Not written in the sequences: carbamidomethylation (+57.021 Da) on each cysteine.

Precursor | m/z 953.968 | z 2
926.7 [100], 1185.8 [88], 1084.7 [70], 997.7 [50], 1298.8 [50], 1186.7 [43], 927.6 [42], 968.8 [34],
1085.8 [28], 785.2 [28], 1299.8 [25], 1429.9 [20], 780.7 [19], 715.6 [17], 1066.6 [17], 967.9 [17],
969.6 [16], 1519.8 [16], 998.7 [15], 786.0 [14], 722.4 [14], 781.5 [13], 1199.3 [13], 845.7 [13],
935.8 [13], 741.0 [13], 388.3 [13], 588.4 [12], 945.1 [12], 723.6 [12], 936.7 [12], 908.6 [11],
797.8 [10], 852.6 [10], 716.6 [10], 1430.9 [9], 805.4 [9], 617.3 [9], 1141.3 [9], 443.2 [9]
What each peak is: 926.7 y9 | 1185.8 y12 | 1084.7 y11 | 997.7 y10 | 1298.8 y13 | 1186.7 y12 13C | 927.6 y9 13C | 1085.8 y11 13C | 1299.8 y13 13C | 1429.9 y14 | 715.6 y14 2+ | 1519.8 b14 | 998.7 y10 13C | 722.4 b6 | 845.7 y16 2+ | 388.3 y4 | 588.4 y6 | 945.1 precursor-H2O 2+ | 908.6 y9-H2O | 1430.9 y14 13C | 805.4 b7-H2O
First choice: GCEMMLTSAPIKAEAGLK (very high)
Elemental formula: C80H139N21O26S3
Calculated mass: 1905.9362 Da
Bond coverage: 9 of 17
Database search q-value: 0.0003
Source protein: Uncharacterized protein (CHLRE_16g695050v5, A0A2K3CS97)
Location: 159-176
Taxon: Chlamydomonas reinhardtii
Precursor neutral mass: 1905.921 Da

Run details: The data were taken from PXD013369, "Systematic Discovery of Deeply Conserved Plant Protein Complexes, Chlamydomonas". The biological material was derived from Chlamydomonas reinhardtii. Cleaved with trypsin. Low-resolution MS/MS; allow 0.5 m/z on fragment masses.